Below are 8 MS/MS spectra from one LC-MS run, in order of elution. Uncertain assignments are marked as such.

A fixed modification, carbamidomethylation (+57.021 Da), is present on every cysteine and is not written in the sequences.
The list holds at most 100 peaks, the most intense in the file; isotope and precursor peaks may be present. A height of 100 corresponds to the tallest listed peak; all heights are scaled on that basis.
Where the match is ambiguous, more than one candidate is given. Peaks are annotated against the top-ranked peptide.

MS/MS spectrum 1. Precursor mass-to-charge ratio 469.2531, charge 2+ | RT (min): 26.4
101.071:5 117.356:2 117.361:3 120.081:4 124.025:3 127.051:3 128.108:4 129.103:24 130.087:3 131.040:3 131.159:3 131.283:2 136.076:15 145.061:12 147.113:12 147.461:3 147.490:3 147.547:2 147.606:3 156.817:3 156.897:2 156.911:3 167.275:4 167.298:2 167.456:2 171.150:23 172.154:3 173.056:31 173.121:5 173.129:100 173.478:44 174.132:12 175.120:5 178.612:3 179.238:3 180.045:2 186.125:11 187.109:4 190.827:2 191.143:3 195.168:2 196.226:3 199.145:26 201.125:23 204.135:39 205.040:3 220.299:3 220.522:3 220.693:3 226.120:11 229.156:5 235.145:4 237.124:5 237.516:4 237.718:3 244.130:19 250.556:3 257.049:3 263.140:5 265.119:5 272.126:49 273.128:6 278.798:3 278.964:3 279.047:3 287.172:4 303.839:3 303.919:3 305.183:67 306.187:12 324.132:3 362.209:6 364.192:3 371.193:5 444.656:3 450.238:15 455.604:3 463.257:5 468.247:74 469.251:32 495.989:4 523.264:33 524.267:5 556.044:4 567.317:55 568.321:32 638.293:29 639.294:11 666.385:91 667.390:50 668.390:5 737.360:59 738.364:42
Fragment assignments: 147.113 y1 | 204.135 y2 | 305.183 y3 | 567.317 y5 | 666.385 y6 | 173.056 b2 | 272.126 b3 | 371.193 b4 | 129.103 y1-H2O | 130.087 y1-NH3 | 186.125 y2-H2O | 187.109 y2-NH3 | 287.172 y3-H2O | 450.238 y4-H2O | 145.061 a2 | 244.130 a3 | 171.150 internal VV-CO | 199.145 internal VV | 235.145 internal VY-CO | 237.124 internal YT-CO | 263.140 internal VY | 265.119 internal YT | 362.209 internal VVY | 463.257 internal VVYT | 136.076 immonium Y | 172.154 internal VV-CO 13C | 273.128 b3 13C | 306.187 y3 13C | 568.321 y5 13C | 667.390 y6 13C | 668.390 y6 13C2
Top candidate: DGVVVYTGK (confidence 99%)
Theoretical neutral mass: 936.4916 Da | Precursor mass error: +0.0 ppm | Bonds covered: 6 of 8 | Neutral mass: 936.492 Da | Residues the ladder does not order: D1-G2, V5-Y6

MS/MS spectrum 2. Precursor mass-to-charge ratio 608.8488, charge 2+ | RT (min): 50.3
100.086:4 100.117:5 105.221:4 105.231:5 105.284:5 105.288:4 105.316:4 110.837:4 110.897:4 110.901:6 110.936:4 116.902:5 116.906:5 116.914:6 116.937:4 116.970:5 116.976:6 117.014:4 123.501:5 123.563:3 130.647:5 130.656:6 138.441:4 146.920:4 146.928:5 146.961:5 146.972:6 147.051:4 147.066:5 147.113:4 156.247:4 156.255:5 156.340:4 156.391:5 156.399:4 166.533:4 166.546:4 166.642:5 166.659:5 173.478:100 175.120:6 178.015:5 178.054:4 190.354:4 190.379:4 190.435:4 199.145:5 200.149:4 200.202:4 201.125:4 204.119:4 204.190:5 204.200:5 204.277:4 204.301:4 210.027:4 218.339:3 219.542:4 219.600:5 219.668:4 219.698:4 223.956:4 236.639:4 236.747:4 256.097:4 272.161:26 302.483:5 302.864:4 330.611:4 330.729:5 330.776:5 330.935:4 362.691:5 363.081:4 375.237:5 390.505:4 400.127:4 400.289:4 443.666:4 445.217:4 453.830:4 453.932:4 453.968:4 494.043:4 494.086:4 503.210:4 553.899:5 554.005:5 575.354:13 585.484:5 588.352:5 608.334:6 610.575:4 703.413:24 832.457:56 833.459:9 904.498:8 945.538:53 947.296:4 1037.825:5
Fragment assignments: 175.120 y1 | 375.237 y3 | 575.354 y5 | 703.413 y6 | 832.457 y7 | 945.538 y8 | 272.161 b3 | 833.459 y7 13C
Top candidate: SAIIEQSLTVR (confidence 99%)
Theoretical neutral mass: 1215.6823 Da | Precursor mass error: +0.6 ppm | Bonds covered: 6 of 10 | Neutral mass: 1215.683 Da | Residues the ladder does not order: S1-I3, S7-L8, T9-V10

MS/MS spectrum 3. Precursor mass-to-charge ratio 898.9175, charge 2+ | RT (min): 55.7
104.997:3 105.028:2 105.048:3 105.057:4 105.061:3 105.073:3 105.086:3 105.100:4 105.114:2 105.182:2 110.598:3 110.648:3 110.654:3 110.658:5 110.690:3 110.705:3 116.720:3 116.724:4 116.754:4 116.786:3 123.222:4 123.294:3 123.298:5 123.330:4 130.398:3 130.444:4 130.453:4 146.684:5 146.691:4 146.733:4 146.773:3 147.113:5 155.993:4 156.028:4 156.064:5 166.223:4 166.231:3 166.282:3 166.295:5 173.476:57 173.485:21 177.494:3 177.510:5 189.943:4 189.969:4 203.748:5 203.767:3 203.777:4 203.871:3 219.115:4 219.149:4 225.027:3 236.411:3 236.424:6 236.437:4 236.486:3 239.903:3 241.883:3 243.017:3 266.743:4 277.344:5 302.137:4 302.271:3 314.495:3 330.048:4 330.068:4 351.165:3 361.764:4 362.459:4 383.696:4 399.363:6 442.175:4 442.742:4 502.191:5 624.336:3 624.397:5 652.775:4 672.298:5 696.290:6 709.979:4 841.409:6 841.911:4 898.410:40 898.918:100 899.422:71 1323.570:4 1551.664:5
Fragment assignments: 147.113 y1 | 841.409 y16^2 | 502.191 b4 | 672.298 b6 | 1551.664 b15 | 652.775 b12-H2O^2 | 696.290 b13-H2O^2 | 898.918 precursor^2 | 841.911 y16^2 13C | 899.422 precursor^2 13C
Top candidate: DRDDAVTEFDSASAAVK (confidence 90%)
Theoretical neutral mass: 1795.8224 Da | Precursor mass error: -1.1 ppm | Bonds covered: 5 of 16 | Neutral mass: 1795.820 Da | Residues the ladder does not order: R2-D4, A5-V6, T7-A15

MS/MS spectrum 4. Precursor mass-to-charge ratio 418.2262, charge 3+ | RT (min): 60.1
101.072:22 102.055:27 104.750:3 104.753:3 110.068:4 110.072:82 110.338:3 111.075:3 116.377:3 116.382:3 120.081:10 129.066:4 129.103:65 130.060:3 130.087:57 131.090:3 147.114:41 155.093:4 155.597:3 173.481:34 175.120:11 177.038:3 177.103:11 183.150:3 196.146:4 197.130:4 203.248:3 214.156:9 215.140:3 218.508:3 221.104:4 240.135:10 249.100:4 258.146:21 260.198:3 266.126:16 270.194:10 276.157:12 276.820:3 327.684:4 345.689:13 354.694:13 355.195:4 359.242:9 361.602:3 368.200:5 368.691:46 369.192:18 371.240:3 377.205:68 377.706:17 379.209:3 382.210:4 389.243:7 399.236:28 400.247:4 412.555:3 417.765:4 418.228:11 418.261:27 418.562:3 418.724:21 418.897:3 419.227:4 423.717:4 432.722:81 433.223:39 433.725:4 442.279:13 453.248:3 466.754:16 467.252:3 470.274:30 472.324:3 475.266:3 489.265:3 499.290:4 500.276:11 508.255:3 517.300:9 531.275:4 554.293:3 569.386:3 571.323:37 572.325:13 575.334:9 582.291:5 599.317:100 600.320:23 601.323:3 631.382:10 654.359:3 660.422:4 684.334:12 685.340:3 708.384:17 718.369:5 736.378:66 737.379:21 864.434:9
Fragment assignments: 147.114 y1 | 276.157 y2 | 389.243 y3 | 517.300 y4 | 654.359 y5 | 327.684 y5^2 | 270.194 b2 | 399.236 b3 | 470.274 b4 | 599.317 b5 | 736.378 b6 | 368.691 b6^2 | 864.434 b7 | 432.722 b7^2 | 489.265 b8^2 | 129.103 y1-H2O | 130.087 y1-NH3 | 258.146 y2-H2O | 499.290 y4-H2O | 500.276 y4-NH3 | 382.210 b3-NH3 | 453.248 b4-NH3 | 582.291 b5-NH3 | 718.369 b6-H2O | 423.717 b7-H2O^2 | 371.240 a3 | 442.279 a4 | 571.323 a5 | 708.384 a6 | 412.555 precursor-NH3^3 | 418.228 precursor^3 | 266.126 internal HQ | 379.209 internal HQI | 508.255 internal EHQI | 101.072 immonium Q | 102.055 immonium E | 110.072 immonium H | 111.075 immonium H 13C | 131.090 y1-NH3 13C | 369.192 b6^2 13C | 418.562 precursor^3 13C | 418.897 precursor^3 13C2 | 433.223 b7^2 13C | 433.725 b7^2 13C2 | 572.325 a5 13C | 600.320 b5 13C | 601.323 b5 13C2 | 737.379 b6 13C
Top candidate: RLEAEHQIEK (confidence 99%)
Theoretical neutral mass: 1251.6571 Da | Precursor mass error: -0.3 ppm | Bonds covered: 8 of 9 | Neutral mass: 1251.657 Da | Residues the ladder does not order: R1-L2

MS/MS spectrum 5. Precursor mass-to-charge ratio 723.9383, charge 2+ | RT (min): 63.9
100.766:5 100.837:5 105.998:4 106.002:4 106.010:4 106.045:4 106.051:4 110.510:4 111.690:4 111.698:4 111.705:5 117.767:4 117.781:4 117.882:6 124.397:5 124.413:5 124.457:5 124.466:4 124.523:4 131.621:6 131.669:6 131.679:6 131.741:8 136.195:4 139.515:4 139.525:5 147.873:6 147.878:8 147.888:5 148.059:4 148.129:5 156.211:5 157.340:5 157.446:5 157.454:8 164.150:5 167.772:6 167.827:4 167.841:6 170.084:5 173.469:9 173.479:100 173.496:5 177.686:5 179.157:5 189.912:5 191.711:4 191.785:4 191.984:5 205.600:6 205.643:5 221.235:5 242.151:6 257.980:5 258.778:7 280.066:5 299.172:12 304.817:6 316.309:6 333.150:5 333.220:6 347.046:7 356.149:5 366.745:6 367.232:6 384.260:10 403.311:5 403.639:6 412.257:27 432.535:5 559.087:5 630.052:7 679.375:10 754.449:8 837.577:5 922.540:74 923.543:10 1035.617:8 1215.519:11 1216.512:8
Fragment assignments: 754.449 y7 | 922.540 y9 | 1035.617 y10 | 242.151 b3 | 412.257 b5 | 384.260 a5 | 923.543 y9 13C
Top candidate: LGAVAIPAPAQLTPK (confidence 90%)
Theoretical neutral mass: 1445.8606 Da | Precursor mass error: +1.0 ppm | Bonds covered: 4 of 14 | Neutral mass: 1445.862 Da | Residues the ladder does not order: L1-A3, V4-A5, P7-A8, P9-K15

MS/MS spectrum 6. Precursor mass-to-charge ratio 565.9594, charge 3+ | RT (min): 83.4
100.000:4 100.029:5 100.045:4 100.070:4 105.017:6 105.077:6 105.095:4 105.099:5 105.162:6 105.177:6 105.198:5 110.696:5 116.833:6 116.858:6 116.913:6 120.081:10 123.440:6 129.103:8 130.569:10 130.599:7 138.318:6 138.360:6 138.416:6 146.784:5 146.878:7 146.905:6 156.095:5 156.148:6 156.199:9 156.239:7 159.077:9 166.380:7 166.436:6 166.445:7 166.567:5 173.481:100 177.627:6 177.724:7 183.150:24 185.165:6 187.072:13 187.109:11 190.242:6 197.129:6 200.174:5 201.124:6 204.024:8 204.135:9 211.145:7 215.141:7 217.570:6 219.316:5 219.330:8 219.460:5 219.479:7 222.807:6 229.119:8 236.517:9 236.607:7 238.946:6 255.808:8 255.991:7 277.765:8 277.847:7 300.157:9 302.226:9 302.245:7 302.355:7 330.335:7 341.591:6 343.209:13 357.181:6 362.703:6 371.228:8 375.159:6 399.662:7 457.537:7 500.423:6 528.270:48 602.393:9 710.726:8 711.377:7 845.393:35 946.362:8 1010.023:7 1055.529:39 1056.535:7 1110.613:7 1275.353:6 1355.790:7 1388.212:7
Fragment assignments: 343.209 y3 | 845.393 y7 | 1055.529 y9 | 187.072 b2 | 300.157 b3 | 528.270 b5 | 159.077 a2 | 1056.535 y9 13C
Top candidate: GELVEIPLSDYHPAR (confidence 90%)
Theoretical neutral mass: 1694.8628 Da | Precursor mass error: -3.8 ppm | Bonds covered: 6 of 14 | Neutral mass: 1694.856 Da | Residues the ladder does not order: G1-E2, V4-E5, P7-L8, S9-H12, P13-R15

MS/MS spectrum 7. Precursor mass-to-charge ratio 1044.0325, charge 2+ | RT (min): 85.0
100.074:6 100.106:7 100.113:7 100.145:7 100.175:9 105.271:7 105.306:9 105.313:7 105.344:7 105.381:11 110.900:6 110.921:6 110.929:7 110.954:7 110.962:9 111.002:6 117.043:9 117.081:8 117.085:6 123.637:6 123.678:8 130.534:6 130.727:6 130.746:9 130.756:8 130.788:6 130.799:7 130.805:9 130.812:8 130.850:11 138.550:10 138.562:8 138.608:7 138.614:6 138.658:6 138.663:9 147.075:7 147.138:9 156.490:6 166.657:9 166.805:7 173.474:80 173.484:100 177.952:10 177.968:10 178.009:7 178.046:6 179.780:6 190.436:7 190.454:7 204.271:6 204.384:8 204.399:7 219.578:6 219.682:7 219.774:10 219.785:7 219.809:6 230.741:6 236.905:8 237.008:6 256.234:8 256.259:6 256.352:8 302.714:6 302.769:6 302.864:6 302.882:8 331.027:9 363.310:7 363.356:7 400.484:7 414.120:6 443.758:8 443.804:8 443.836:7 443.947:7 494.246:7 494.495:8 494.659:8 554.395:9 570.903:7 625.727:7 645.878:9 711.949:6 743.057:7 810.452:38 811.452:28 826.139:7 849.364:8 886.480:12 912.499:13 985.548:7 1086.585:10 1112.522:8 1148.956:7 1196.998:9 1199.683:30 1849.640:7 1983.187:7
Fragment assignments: 886.480 y7 | 985.548 y8 | 1086.585 y9 | 1199.683 y10
Top candidate: M[+15.9949]GAEQQQVITVLNENLQR (confidence 60%)
Neutral mass: 2086.050 Da

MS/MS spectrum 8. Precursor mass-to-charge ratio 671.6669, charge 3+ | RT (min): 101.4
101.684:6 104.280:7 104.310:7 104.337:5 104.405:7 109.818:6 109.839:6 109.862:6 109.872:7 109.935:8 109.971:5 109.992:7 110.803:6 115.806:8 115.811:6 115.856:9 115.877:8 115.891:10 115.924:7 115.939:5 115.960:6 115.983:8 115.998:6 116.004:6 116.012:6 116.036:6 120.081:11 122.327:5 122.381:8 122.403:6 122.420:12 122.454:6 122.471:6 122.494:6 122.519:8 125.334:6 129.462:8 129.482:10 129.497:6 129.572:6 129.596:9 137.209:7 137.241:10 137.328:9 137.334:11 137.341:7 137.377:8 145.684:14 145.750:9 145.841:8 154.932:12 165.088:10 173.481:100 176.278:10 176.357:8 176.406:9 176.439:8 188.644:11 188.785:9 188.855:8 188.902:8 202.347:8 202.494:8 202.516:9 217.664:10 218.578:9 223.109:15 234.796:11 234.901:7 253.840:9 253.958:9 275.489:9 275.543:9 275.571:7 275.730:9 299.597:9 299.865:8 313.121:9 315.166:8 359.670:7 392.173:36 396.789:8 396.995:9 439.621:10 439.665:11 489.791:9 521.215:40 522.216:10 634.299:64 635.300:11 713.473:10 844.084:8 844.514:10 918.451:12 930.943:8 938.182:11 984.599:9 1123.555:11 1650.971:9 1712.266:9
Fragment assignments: 392.173 y3 | 521.215 y4 | 634.299 y5 | 918.451 y8 | 223.109 a2 | 120.081 immonium F | 522.216 y4 13C | 635.300 y5 13C
Top candidate: SYVQSNLVGFGNILEGCR (confidence 60%)
Neutral mass: 2011.979 Da

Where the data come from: Source species: Nitratidesulfovibrio vulgaris str. Hildenborough. Sample details: strain: Hildenborough DSM 644; material: whole cell pellet; treatment: no sulfamethoxazole; dose: 0 µM; medium: hydrogen, acetate, sulfate; time: day 31, late stationary phase; extract: tryptic digest of crude extract. Proteins were proteolysed with trypsin. Precursors were fragmented using HCD; instrument: Orbitrap Fusion.